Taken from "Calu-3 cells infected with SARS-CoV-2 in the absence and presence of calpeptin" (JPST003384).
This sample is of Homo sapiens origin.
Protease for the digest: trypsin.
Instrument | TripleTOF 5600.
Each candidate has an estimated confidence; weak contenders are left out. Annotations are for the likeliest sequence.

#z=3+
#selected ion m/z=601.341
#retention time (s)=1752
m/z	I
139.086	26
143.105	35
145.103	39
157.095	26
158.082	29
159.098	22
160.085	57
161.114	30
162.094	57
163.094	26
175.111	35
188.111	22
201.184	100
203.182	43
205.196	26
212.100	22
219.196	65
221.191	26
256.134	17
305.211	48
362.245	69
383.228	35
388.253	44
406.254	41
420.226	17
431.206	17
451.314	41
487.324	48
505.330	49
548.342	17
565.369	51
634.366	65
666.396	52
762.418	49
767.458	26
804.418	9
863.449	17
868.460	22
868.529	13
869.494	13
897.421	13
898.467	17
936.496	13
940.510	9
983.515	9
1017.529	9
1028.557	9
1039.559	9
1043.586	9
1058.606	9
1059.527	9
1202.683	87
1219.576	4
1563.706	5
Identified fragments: y1 = 451.314, y2 = 565.369, y3 = 666.396, y4 = 767.458, b1 = 406.254, b2 = 505.330, b3 = 634.366, b4 = 762.418, y2-NH3 = 548.342, b2-H2O = 487.324, b7-H2O = 1017.529, whole tag = 305.211
Leading candidate: (+304.21)-TVEQTATTTNK(+304.21)
Estimated confidence: very strong, 99%
PTMs: an iTRAQ 8-plex tag on the N-terminus and an iTRAQ 8-plex tag on K11 | Calculated monoisotopic mass: 1801.0043 Da | Intensity explained: 30% | Cleavages seen: 8 of 10 | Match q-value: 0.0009 | Measured neutral mass: 1801.001 Da